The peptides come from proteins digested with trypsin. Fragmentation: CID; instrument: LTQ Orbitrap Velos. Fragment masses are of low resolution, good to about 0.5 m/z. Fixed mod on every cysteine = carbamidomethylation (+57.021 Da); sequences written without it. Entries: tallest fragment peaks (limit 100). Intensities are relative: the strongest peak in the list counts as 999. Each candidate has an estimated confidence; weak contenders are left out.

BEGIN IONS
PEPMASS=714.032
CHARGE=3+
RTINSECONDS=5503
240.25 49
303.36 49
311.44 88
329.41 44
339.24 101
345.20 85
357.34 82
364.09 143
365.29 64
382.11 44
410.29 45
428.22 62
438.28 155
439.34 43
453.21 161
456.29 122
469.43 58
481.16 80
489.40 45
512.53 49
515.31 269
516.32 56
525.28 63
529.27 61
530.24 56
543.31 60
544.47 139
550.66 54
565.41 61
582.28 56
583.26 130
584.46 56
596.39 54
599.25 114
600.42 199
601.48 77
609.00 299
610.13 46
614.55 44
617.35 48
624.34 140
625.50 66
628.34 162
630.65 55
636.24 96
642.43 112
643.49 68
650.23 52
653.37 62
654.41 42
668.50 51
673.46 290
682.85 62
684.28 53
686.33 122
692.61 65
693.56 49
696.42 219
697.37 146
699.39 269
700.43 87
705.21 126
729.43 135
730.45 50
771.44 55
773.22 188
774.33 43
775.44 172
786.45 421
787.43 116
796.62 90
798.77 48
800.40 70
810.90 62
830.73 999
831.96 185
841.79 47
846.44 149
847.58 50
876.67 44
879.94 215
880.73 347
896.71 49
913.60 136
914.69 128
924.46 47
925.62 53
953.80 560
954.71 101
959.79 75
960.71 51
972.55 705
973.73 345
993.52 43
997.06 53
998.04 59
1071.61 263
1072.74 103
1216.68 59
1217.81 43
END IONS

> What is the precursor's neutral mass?
2139.074 Da, which is the difference m/z − 1.00728 multiplied by 3.

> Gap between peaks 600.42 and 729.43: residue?
With a residue mass of 129.04, glutamate (E) matches the gap of 129.01.

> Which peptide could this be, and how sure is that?
- FSFVDLSKPENFEAAITPK (confidence 0.99)

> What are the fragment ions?
345.20 [y3], 529.27 [y5], 600.42 [y6], 729.43 [y7], 1216.68 [y11], 609.00 [y11^2], 773.22 [y14^2], 830.73 [y15^2], 879.94 [y16^2], 953.80 [y17^2], 636.24 [y17^3], 997.06 [y18^2], 382.11 [b3], 481.16 [b4], 596.39 [b5], 924.46 [b8], 583.26 [y6-NH3], 364.09 [b3-H2O], 453.21 [a4], 601.48 [y6+i], 730.45 [y7+i], 1217.81 [y11+i]

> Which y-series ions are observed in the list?
y3, y5, y6, y7, y11, y14, y15, y16, y17 and y18.

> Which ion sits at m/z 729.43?
The identity of the m/z 729.43 peak is y7: the last 7 residues (EAAITPK), charge 1+.